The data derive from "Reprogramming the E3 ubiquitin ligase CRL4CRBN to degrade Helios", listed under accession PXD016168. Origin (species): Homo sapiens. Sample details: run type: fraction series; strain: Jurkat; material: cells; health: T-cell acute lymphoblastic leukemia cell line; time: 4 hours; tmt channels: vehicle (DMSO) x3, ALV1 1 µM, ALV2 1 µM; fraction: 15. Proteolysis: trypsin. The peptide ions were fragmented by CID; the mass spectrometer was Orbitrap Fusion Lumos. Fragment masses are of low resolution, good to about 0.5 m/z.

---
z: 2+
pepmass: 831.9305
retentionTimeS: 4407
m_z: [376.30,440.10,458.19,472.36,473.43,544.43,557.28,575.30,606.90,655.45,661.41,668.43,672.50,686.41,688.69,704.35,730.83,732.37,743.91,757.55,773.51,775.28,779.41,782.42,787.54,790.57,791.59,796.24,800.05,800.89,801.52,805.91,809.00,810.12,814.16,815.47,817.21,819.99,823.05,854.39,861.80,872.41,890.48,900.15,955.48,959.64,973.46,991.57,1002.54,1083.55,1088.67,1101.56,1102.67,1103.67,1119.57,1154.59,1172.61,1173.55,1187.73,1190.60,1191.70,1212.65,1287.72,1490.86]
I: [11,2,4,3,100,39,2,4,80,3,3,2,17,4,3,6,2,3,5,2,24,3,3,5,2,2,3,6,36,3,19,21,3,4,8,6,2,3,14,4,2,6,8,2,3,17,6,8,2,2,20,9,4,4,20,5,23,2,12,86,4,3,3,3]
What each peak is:
y1: 376.30
y2: 473.43
y3: 544.43
y4: 672.50
y5: 773.51
y6: 959.64
y7: 1088.67
y8: 1187.73
b6: 575.30
b7: 704.35
b8: 890.48
b9: 991.57
b10: 1119.57
b11: 1190.60
b12: 1287.72
y4-NH3: 655.45
b5-H2O: 458.19
b6-H2O: 557.28
b7-H2O: 686.41
b8-H2O: 872.41
b9-H2O: 973.46
b10-H2O: 1101.56
b11-H2O: 1172.61
prec-H2O 2+: 823.05
b11 iso1: 1191.70
Sequence: DSSSVVEWTQAPK(+229.16) - secure
Theoretical neutral mass: 1661.8464 Da
Precursor error: +0.1 ppm
Explained intensity: 62%
Protein match: TBC1 domain family member 15 (TBC1D15, Q8TC07)
Taxon: Homo sapiens
Neutral mass: 1661.846 Da